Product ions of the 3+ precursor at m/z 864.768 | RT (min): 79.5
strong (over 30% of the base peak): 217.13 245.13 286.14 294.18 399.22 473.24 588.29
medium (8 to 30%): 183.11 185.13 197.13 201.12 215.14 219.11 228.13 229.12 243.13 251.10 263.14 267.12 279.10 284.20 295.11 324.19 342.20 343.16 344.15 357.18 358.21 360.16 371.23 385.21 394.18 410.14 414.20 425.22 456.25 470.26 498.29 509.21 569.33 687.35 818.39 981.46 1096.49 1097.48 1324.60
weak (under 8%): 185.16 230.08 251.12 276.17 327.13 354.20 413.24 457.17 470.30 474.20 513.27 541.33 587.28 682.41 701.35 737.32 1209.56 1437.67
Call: GVEIVAINDPFIDLDYMVYMFK (0.99)
Molecular formula: C122H182N24O34S2; Calculated mass: 2591.2692 Da; Explained intensity: 62%; Backbone bonds with an ion: 15 of 21; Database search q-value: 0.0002; Residues whose order the peaks leave open: G1-E3, N8-F11, F21-K22
Peak labels:
| m/z | ion |
|---|---|
| 294.18 | y2 +FK |
| 425.22 | y3 +M |
| 588.29 | y4 +Y |
| 687.35 | y5 +V |
| 818.39 | y6 +M |
| 981.46 | y7 +Y |
| 1096.49 | y8 +D |
| 1209.56 | y9 +L |
| 1324.60 | y10 +D |
| 1437.67 | y11 +I |
| 286.14 | b3 +GVE |
| 399.22 | b4 +I |
| 498.29 | b5 +V |
| 569.33 | b6 +A |
| 682.41 | b7 +I |
| 276.17 | y2-H2O |
| 371.23 | a4 |
| 470.30 | a5 |
| 541.33 | a6 |
| 284.20 | int IVA |
| 324.19 | int VEI-H2O |
| 327.13 | int NDP |
| 342.20 | int VEI |
| 343.16 | int IND |
| 344.15 | int DLD |
| 358.21 | int PFI |
| 360.16 | int DPF |
| 394.18 | int YMV |
| 410.14 | int DYM |
| 413.24 | int EIVA |
| 414.20 | int AIND |
| 473.24 | int DPFI |
| 474.20 | int NDPF |
| 509.21 | int DYMV |
| 701.35 | int PFIDLD |
| 1097.48 | y8 isotope |

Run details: Conditions of this sample: organism: Vibrio anguillarum. The enzyme used for digestion was trypsin. The instrument in this experiment was Q Exactive; ions were fragmented by HCD.